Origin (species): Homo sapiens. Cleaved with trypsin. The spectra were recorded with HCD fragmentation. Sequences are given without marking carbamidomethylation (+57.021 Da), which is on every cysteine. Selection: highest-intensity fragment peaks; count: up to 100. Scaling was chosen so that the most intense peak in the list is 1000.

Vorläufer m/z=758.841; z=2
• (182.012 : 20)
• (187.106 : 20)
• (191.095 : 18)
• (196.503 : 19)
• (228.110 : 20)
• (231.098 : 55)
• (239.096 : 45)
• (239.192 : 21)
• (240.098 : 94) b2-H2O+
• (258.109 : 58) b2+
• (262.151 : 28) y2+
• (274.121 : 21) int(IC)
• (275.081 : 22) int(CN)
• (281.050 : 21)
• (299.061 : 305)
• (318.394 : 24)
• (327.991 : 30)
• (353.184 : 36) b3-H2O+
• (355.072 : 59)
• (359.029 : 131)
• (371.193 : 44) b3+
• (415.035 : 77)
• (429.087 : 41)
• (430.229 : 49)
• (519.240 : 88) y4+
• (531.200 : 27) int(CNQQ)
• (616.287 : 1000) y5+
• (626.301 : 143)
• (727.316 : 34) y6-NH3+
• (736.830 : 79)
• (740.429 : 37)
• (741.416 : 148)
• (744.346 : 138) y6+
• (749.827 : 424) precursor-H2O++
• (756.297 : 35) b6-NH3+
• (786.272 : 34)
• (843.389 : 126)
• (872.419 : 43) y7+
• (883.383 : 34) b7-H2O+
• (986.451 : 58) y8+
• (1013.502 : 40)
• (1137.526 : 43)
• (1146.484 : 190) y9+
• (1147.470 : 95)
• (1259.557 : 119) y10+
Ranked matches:
1) QQ(deam)ICNQQPPCSR [toss-up, 55%]
2) Q(deam)QICNQQPPCSR [toss-up, 40%]
Organism: Homo sapiens